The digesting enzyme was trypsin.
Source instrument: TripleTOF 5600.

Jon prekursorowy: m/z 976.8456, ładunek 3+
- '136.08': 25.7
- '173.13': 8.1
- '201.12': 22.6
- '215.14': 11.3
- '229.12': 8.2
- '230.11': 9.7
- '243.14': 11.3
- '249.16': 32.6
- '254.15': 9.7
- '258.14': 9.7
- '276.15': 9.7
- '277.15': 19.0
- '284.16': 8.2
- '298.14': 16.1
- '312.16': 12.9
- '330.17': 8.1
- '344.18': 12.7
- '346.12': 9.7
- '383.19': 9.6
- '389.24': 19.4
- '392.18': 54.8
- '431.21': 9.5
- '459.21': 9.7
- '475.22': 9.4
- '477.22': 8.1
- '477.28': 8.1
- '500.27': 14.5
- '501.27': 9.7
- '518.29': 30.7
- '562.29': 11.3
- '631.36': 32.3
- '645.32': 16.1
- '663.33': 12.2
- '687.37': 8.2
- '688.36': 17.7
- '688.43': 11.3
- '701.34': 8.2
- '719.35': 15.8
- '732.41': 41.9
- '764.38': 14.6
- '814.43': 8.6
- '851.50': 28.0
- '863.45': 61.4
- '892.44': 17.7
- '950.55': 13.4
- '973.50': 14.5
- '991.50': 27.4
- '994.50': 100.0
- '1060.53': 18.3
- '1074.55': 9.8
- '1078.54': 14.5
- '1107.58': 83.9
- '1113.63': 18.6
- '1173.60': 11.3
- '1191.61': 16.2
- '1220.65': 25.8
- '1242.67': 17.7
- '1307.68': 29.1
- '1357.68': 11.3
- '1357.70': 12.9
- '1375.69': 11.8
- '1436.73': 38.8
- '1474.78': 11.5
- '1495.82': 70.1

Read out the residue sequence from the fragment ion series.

The precursor ion (m/z 976.8456, charge 3+) has a neutral mass of 2927.515 Da.

y ladder as read from the C-terminus, with water plus a proton (19.018) as the base:
y2 276.15: +257.13 = a gap that could be A + W, or E + K, or R + T
y3 389.24: +113.09 = L/I
y4 518.29: +129.05 = E
y5 631.36: +113.07 = L/I
y6 732.41: +101.05 = T
y7 863.45: +131.04 = M
y8 994.50: +131.05 = M
y9 1107.58: +113.08 = L/I
y10 1220.65: +113.07 = L/I
y11 1307.68: +87.03 = S
y12 1436.73: +129.05 = E
MH+ exceeds the last y ion by 1491.79, corresponding to unidentified residues

b series read N-terminus first; origin at a proton (1.007):
b2 277.15: +276.14 = a gap that could be L/I + Y
b3 392.18: +115.03 = D
b5 562.29: +170.11 = a gap that could be A + V, or G + L/I
b6 663.33: +101.04 = T
b7 764.38: +101.05 = T
b8 892.44: +128.06 = Q
b9 991.50: +99.06 = V
b10 1078.54: +87.04 = S
b11 1191.61: +113.07 = L/I

The complement of y 1436.73 lies 301.19 from b 1191.61: unidentified residues

Partial sequence: [gap 276.14]D[gap 170.11]TTQVSL[gap 301.19]ESLLMMTLEL[gap 257.13]. L is written for L/I.

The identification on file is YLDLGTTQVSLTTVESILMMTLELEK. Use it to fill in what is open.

The gap of 276.14 is YL, calculated 276.147.
The gap of 170.11 is LG, calculated 170.106.
The gap of 301.19 is TTV, calculated 301.164.
The gap of 257.13 is EK, calculated 257.138.
Total: 2927.512 Da calculated, 2927.515 Da from the precursor.

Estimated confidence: very high
Fragment annotation: y2 at 276.15, y3 at 389.24, y4 at 518.29, y5 at 631.36, y6 at 732.41, y7 at 863.45, y8 at 994.50, y9 at 1107.58, y10 at 1220.65, y11 at 1307.68, y12 at 1436.73, b2 at 277.15, b3 at 392.18, b5 at 562.29, b6 at 663.33, b7 at 764.38, b8 at 892.44, b9 at 991.50, b10 at 1078.54, b11 at 1191.61, y2-H2O at 258.14, y4-H2O at 500.27, y19-NH3^2 at 1074.55, b6-H2O at 645.32, b9-H2O at 973.50, b10-H2O at 1060.53, b11-H2O at 1173.60, b13-H2O at 1375.69, b14-H2O at 1474.78, a2 at 249.16, int(SL) at 201.12, int(LD) at 229.12, int(TQ) at 230.11, int(TVE-H2O) at 312.16, int(TVE) at 330.17, int(TLE) at 344.18, int(TTVE) at 431.21, int(LMMT) at 477.22, immonium Y at 136.08